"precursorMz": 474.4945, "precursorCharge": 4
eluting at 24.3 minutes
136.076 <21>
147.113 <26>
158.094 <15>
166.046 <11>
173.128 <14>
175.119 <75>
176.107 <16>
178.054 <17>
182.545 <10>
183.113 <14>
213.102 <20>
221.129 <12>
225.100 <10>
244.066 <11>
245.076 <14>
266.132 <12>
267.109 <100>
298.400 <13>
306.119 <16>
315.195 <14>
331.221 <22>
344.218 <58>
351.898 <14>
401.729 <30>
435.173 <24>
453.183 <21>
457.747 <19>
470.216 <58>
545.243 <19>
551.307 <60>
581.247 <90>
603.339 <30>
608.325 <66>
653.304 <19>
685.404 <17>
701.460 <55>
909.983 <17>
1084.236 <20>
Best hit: HEWQVNGLEDIKDRR
Confidence in the match: 99%
PTMs: none
Chemical formula: C81H127N27O26
Bond coverage: 9 of 14
Protein: Cofilin-2 (COF2, B5X8Y0)
Location: 134-148
Protein's organism: Salmo salar
Precursor neutral mass: 1893.949 Da
Peaks accounted for:
175.12  y1
331.22  y2
344.22  y5 2+
401.73  y6 2+
551.31  y9 2+
608.33  y10 2+
267.11  b2
453.18  b3
581.25  b4
158.09  y1-NH3
435.17  b3-H2O
245.08  internal-ED

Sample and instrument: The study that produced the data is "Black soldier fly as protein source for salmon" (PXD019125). The specimen is from Salmo salar. Sample conditions: material: skin mucus; time: 7 weeks of feeding. The peptides come from proteins digested with trypsin. Fragment spectra were generated by HCD and measured on Q Exactive.